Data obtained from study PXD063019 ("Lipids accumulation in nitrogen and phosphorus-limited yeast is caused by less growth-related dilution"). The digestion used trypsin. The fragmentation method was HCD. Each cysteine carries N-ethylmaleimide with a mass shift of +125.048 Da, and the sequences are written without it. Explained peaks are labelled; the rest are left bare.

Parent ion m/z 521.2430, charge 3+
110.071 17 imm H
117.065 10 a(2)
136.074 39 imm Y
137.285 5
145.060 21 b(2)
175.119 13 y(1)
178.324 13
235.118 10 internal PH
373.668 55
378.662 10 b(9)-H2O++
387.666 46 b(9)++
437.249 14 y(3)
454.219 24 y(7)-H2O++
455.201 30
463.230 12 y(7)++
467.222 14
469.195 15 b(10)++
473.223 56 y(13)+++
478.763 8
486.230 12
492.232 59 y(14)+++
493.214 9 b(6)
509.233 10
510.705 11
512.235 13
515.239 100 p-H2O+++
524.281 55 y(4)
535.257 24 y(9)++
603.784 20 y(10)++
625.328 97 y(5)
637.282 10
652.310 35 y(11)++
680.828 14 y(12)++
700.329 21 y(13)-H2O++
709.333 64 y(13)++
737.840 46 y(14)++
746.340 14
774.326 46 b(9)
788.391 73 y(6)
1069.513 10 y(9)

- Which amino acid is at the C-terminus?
  Arginine, i.e. R.

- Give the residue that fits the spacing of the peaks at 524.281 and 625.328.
  The peaks are 101.047 apart, matching threonine (T) with residue mass 101.048.

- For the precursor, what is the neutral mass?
  1560.707 Da; that is (m/z − 1.00728) times 3.

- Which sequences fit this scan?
  * SGGGPHSGHYTSYVR (confidence 0.99)